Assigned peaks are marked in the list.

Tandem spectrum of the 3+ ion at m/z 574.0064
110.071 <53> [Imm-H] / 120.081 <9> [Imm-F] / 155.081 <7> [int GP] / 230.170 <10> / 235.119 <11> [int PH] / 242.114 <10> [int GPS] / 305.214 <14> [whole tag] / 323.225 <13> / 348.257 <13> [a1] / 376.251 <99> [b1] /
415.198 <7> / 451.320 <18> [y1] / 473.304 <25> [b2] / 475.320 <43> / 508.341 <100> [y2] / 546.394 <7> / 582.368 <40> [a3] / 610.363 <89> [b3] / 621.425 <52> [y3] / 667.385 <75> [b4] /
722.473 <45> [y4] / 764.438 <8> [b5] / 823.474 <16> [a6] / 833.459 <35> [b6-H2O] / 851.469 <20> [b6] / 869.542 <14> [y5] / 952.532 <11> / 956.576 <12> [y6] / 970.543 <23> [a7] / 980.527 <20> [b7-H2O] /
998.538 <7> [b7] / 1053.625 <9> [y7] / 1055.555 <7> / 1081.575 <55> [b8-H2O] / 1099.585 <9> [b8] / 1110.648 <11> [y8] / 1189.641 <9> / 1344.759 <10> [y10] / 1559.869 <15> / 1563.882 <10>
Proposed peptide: (+304.21)-APHGPSFTIGK(+304.21)
Confidence in the match: very strong
Alternatives: none in contention
PTMs: a TMTpro tag on the N-terminus and a TMTpro tag on K11
Chemical formula: C67[13C]14H128N16[15N]4O20
Theoretical neutral mass: 1718.9965 Da
Share of listed intensity explained: 87%
Cleavages seen: 10 of 10
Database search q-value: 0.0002
Source protein: Glutamate receptor ionotropic, NMDA 2A (Grin2a, Q00959)
Organism: Rattus norvegicus
Order taken from the database: none

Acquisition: Organism of origin: Rattus norvegicus. Sample details: material: hippocampus; time: young adult (8 weeks old at start); tmt mix: ethanol gavage and water gavage rats; fraction: 13. Digestion was done with trypsin. Note that the instrument was Q Exactive HF.